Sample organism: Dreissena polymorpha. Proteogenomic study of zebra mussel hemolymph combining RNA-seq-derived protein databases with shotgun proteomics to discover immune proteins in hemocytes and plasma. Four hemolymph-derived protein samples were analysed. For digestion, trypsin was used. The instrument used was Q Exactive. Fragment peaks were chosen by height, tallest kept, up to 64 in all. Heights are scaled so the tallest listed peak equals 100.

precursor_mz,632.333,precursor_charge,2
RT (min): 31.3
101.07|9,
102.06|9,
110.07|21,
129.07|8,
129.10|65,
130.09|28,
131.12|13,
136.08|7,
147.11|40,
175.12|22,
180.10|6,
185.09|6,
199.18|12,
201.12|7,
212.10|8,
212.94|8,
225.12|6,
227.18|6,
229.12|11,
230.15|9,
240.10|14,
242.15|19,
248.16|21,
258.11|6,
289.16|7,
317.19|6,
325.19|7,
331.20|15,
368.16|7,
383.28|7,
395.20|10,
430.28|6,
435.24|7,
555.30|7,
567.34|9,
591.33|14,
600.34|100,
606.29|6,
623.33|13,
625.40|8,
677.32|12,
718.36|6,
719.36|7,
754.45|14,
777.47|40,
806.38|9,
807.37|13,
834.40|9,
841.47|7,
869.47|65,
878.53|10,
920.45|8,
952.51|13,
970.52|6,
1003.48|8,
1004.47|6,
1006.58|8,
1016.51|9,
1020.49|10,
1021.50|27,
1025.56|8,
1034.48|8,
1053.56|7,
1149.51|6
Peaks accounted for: 600.34 = parent-CH4SO 2+, 869.47 = b7, 129.10 = y1-H2O, 147.11 = y1, 130.09 = y1-NH3, 248.16 = y2, 331.20 = y3-CH4SO, 623.33 = parent-H2O 2+, 952.51 = b8-CH4SO, 199.18 = a2, 395.20 = y3, 230.15 = y2-H2O, 1016.51 = b8, 102.06 = E immonium, 625.40 = b5, 841.47 = a7, 435.24 = b7 2+, 383.28 = b3, 1053.56 = b9-CH4SO, 227.18 = b2
Best match: LIRLEEDM[Oxidation]TK - secure, 99%
Modified residues: oxidation on M8 | Elemental formula: C53H94N14O19S | Backbone bonds with an ion: 6 of 9 | Taxon: Dreissena polymorpha | Order not shown by the fragments: L4-E5, E6-D7
Apparently also in the isolation window: EQQTPLHIAAR/2 at m/z 632.35, with 175.12 = y1, 258.11 = b2, 317.19 = y3, 430.28 = y4, 567.34 = y5, 777.47 = y7, 1006.58 = y9